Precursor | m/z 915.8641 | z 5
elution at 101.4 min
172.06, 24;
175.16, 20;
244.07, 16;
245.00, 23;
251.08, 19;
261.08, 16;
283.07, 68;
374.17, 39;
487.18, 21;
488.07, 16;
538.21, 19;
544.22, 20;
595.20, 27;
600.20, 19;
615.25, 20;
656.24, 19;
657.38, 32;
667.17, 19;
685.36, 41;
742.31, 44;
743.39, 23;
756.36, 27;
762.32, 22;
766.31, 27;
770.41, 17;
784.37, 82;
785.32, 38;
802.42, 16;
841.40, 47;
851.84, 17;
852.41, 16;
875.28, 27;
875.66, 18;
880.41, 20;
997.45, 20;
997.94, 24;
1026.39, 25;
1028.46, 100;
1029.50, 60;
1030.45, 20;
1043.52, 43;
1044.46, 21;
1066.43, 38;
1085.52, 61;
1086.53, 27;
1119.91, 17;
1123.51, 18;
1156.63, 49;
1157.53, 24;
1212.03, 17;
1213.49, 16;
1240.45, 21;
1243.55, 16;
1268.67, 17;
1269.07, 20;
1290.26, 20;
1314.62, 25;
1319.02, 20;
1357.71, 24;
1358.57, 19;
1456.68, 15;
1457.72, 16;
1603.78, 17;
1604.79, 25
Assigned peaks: 175.16 -> y1+ +R, 1028.46 -> y8+, 1156.63 -> y9+ +K, 1243.55 -> y10+ +S, 1357.71 -> y11+ +N, 1456.68 -> y12+ +V, 1603.78 -> y13+ +F, 997.45 -> y16++ +YQV, 1212.03 -> y19++ +ENE[+57.0215], 1269.07 -> y20++ +L, 1213.49 -> y29+++, 251.08 -> b2+ +LH, 538.21 -> b5+ +TDA, 685.36 -> b6+ +F, 784.37 -> b7+ +V, 1066.43 -> b10+ +PGQ, 841.40 -> b15++, 766.31 -> b7-H2O+, 657.38 -> a6+, 756.36 -> a7+, 802.42 -> y13++ or y19-H2O+++, 785.32 -> b7+ isotope, 1029.50 -> y8+ isotope, 1157.53 -> y9+ isotope, 1358.57 -> y11+ isotope, 1457.72 -> y12+ isotope
Peptide matches:
- LHTDAFVPGQPFELQFLVLENE[+57.0215]YQVFVNSKPIC[+57.0215]QFAHR: 0.35
- LHTDAFVPGQPFELQFLVLE[+57.0215]NEYQVFVNSKPIC[+57.0215]QFAHR: 0.35
Observed mass: 4574.284 Da

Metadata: The digestion used trypsin. The data were collected using HCD fragmentation. Fragment masses are of low resolution, good to about 0.5 m/z.